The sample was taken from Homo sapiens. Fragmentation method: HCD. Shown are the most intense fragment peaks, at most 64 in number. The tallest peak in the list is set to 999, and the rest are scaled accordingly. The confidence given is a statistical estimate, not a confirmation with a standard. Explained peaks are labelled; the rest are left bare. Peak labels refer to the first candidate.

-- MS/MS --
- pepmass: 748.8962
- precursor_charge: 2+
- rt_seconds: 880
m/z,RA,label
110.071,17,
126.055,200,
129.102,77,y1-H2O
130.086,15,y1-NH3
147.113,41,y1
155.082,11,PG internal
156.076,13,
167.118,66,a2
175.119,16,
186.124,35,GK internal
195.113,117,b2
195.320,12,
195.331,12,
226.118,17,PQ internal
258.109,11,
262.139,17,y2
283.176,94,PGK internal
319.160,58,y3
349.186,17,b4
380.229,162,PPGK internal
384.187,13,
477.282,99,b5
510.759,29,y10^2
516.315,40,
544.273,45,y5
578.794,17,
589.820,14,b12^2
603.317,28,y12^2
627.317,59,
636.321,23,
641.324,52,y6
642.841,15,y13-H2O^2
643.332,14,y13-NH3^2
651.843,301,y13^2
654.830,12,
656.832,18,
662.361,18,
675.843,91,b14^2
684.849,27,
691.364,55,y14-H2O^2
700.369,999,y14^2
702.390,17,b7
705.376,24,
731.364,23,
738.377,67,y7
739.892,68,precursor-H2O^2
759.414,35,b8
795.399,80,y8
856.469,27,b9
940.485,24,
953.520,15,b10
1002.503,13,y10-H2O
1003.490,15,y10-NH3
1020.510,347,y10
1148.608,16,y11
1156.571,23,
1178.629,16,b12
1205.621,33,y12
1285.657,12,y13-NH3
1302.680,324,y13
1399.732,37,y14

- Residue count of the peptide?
  Length: 15 residues.

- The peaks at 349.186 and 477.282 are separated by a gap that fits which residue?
  Observed difference: 128.096. Matching residue: lysine (K). Residue mass: 128.095.

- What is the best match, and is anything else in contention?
  PPPGKPQGPPPQGDK
Match probability: 99%
Alternatives: none

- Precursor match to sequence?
  Theoretical m/z 748.8964; mass error -0.3 ppm.

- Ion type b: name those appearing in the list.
  b2, b4, b5, b7, b8, b9, b10, b12 and b14.

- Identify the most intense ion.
  For m/z 700.369, the assignment is y14^2: the last 14 residues (PPGKPQGPPPQGDK), charge 2+.

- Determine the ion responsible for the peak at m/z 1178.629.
  m/z 1178.629, ion b12, the first 12 residues (PPPGKPQGPPPQ), charge 1+.